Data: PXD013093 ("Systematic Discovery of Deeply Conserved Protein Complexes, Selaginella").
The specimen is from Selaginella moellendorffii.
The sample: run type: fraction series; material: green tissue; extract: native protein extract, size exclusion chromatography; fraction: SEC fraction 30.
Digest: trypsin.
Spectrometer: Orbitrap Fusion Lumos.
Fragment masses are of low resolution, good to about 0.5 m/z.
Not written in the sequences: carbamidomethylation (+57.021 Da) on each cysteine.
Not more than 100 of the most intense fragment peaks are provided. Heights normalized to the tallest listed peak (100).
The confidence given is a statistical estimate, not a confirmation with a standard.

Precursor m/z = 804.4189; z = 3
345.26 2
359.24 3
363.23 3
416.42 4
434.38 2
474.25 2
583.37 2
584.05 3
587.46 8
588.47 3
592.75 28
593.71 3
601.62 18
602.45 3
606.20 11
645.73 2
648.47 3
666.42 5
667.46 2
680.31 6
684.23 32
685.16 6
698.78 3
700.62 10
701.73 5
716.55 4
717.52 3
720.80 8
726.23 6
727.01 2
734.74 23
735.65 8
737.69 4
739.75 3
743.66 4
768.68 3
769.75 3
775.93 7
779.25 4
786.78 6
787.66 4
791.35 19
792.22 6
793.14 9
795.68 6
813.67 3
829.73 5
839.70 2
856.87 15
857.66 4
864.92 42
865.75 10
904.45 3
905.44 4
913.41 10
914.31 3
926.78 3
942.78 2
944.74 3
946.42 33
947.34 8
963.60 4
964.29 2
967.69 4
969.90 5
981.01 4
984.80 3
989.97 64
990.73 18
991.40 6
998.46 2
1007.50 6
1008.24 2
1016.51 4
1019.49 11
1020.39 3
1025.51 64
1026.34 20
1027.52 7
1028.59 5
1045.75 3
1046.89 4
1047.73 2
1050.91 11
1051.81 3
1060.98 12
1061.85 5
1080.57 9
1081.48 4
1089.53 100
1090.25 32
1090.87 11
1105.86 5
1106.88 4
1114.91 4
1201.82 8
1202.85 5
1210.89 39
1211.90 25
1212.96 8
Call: SFGAASYFLTRPEGNILIDSPR
P(correct): 99%
Alternative assignments: n/a
Modified residues: none; Calculated monoisotopic mass: 2410.2281 Da; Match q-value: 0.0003; Precursor neutral mass: 2410.235 Da; Residues whose order the peaks leave open: S1-F2, P12-E13, G14-N15, I18-R22
Peak identities: 587.46 is y5, 700.62 is y6, 813.67 is y7, 984.80 is y9, 1210.89 is y11, 606.20 is y11(2+), 734.74 is y13(2+), 791.35 is y14(2+), 864.92 is y15(2+), 946.42 is y16(2+), 989.97 is y17(2+), 1025.51 is y18(2+), 1060.98 is y19(2+), 1089.53 is y20(2+), 434.38 is b5, 944.74 is b9, 1045.75 is b10, 1201.82 is b11, 601.62 is b11(2+), 856.87 is b16(2+), 913.41 is b17(2+), 592.75 is b11-H2O(2+), 588.47 is y5 isotope, 701.73 is y6 isotope, 1202.85 is b11 isotope, 1211.90 is y11 isotope